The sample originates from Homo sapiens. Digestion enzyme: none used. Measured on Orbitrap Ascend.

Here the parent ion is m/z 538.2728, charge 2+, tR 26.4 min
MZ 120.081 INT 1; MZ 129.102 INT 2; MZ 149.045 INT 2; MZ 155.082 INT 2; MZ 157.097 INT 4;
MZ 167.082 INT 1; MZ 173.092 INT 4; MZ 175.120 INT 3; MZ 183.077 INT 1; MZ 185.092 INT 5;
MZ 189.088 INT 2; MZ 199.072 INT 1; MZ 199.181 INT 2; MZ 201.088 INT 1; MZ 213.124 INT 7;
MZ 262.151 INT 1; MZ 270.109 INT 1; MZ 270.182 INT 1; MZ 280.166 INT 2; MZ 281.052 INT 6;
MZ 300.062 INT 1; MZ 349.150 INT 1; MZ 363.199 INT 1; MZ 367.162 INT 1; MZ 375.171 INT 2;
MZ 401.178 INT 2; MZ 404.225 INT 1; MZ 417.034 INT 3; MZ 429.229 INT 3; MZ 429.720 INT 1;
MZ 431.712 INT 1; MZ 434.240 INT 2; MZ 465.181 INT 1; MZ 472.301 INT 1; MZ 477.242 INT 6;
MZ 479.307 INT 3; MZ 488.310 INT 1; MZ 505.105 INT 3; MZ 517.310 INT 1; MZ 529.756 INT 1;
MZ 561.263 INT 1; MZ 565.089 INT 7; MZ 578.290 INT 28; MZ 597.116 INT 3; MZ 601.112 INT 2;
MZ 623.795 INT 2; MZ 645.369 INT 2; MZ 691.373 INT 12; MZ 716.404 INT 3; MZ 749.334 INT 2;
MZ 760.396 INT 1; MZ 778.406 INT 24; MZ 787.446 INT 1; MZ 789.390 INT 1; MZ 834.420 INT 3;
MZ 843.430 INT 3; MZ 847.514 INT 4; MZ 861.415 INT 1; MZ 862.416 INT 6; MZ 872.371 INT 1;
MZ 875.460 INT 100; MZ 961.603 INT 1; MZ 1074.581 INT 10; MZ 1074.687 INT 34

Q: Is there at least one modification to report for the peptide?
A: None to report.

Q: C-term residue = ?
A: Residue: arginine (R).

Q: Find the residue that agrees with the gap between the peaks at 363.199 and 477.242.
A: Measured gap 114.043 versus residue mass 114.043: a match to asparagine (N).

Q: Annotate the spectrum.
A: 875.460 = y8, 578.290 = y5, 778.406 = y7, 691.373 = y6, 477.242 = y4, 185.092 = internal-PS, 173.092 = a2, 157.097 = internal-PS-CO, 429.229 = y8-H2O++, 175.120 = y1, 189.088 = internal-TS, 760.396 = y7-H2O, 363.199 = y3, 183.077 = b2-H2O, 167.082 = internal-PS-H2O, 529.756 = parent-NH3++, 367.162 = b4-H2O, 561.263 = y5-NH3, 429.720 = y8-NH3++, 262.151 = y2, 201.088 = b2

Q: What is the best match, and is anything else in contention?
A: EAPSITNTSR - 0.99

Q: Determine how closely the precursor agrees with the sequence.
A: Referenced to the computed m/z of 538.2726, the error is +0.5 ppm.

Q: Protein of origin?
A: RNA-binding protein 26 (RBM26, Q5T8P6), residues 436 to 445.

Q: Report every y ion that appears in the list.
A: y1, y2, y3, y4, y5, y6, y7 and y8.

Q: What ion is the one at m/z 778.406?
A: The ion y7 accounts for m/z 778.406: the last 7 residues (SITNTSR), charge 1+.